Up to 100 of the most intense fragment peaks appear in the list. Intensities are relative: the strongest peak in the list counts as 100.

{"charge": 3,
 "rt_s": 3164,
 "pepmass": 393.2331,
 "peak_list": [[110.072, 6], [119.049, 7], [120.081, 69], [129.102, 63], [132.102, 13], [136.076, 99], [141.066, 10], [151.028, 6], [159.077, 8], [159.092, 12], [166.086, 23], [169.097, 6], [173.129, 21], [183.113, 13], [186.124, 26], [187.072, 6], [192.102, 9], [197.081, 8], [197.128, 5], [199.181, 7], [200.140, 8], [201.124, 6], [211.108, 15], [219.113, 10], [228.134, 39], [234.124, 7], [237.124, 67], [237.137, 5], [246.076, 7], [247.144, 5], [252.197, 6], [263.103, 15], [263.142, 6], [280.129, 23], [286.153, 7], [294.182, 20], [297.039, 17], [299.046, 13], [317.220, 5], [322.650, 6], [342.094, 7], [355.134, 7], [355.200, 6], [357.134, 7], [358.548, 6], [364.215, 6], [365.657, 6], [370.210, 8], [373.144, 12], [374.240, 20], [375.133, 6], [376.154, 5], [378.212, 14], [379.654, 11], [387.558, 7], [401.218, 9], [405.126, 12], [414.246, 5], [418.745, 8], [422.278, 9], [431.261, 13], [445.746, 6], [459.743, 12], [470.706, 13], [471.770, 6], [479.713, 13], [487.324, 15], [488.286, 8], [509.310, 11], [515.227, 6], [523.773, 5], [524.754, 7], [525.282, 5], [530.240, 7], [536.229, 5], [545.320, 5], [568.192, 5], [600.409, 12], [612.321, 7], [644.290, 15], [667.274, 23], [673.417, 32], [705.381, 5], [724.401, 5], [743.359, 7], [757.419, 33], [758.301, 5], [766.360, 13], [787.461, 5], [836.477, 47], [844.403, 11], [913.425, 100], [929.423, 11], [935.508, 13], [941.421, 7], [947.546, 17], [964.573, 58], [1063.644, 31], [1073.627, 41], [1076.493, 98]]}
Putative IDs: {"NVKYKRWAL": "almost certain"}
Mods: none | Calculated mass: 1176.6768 Da | Precursor mass error: +0.6 ppm | Backbone bonds with an ion: 7 of 8 | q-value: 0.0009 | Measured neutral mass: 1176.677 Da | Order not fixed by the main ion series: R6-W7
Ion assignments:
132.10	y1
136.08	Y immonium
159.09	W immonium
186.12	a2
387.56	precursor-17^3+
418.75	y6^2+
488.29	b7^2+
545.32	y4
673.42	y5
836.48	y6
947.55	y7-17
964.57	y7
1063.64	y8

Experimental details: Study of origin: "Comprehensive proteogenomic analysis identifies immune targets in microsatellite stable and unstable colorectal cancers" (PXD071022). Origin (species): Homo sapiens. Conditions of this sample: material: primary tumor tissue (large intestine); clinical group: colorectal adenocarcinoma; extract: HLA class I peptides (W6/32 immunoprecipitation). Protease treatment was omitted before the peptides were measured. Recorded on Orbitrap Ascend.